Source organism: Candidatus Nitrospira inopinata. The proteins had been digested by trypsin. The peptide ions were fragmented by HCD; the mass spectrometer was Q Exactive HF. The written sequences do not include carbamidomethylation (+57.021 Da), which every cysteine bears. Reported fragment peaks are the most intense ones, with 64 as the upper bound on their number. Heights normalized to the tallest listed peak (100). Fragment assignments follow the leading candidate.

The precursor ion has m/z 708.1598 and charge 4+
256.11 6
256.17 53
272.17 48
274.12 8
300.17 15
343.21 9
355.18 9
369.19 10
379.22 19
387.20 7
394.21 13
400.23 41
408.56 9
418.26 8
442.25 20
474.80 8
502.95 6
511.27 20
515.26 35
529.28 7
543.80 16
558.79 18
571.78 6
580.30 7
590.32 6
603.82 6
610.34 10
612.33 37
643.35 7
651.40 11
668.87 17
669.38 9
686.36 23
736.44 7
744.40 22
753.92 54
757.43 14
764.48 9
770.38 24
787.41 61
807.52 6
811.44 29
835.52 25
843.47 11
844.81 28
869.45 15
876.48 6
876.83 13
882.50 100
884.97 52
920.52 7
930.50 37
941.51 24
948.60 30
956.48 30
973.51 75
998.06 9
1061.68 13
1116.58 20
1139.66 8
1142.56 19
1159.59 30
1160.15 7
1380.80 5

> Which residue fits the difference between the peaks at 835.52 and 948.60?
The match is leucine or isoleucine (L/I): gap 113.08, residue mass 113.08.

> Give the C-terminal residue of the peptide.
The residue is arginine (R).

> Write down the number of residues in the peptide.
Residue count: 25.

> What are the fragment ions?
y6 = 757.43, y6^2+ = 379.22, y9^2+ +SLE = 543.80, y10^2+ +H = 612.33, y10^3+ = 408.56, y11^2+ +I = 668.87, y13^2+ +GL = 753.92, y13^3+ = 502.95, y14^2+ +D = 811.44, y15^2+ +F = 884.97, y15^3+ = 590.32, y16^2+ +I = 941.51, y17^2+ +L = 998.06, y20^2+ +PQV = 1160.15, y22^3+ +GR = 844.81, y23^3+ +L = 882.50, b7 = 736.44, b8 +V = 835.52, b8^2+ = 418.26, b9 +L = 948.60, b9^2+ = 474.80, b10 +I = 1061.68, b13 +FDG = 1380.80, y5-17 = 643.35, y7-17 = 869.45, y10-17^2+ = 603.82, a8 = 807.52

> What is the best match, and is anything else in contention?
AILGRPQVLIFDGLIHSLEPSLRER
Probability correct: 98%
Next best: n/a

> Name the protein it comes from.
Putative ABC-type transport system, ATPase and permease component (NITINOP_0489, A0A0S4KQ57), residues 496 to 520.

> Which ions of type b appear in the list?
b7, b8, b9, b10 and b13.